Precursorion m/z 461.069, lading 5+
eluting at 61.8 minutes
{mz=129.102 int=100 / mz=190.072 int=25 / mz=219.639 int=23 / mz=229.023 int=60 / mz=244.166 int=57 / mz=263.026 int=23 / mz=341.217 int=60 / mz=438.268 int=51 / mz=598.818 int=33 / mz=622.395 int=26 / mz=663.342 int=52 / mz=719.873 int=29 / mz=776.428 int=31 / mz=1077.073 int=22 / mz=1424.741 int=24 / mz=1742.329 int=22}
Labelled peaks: 244.166 = y(2) +PK; 341.217 = y(3) +P; 438.268 = y(4) +P; 219.639 = y(4)++; 622.395 = y(6) +LA; 598.818 = b(10)++; 663.342 = b(11)++ +E; 719.873 = b(12)++ +I; 776.428 = b(13)++ +I; 129.102 = y(1)-H2O
Best match: KDIIRQPSEEEIIKLAPPPK (confidence 90%)
PTMs: none
Bonds covered: 8 of 19
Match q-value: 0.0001
Protein match: Astrocytic phosphoprotein PEA-15 (PEA15, Q15121)
Protein positions: 109-128
Taxon: Homo sapiens
Residues whose order the peaks leave open: K1-E10, L15-A16, P19-K20

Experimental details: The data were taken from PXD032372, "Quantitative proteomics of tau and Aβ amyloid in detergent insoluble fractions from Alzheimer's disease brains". The sample was taken from Homo sapiens. Conditions of this sample: material: frontal cortex; clinical group: Alzheimer's disease. Protease used: Lys-N. The measurements used Orbitrap Eclipse as the mass spectrometer and HCD for fragmentation.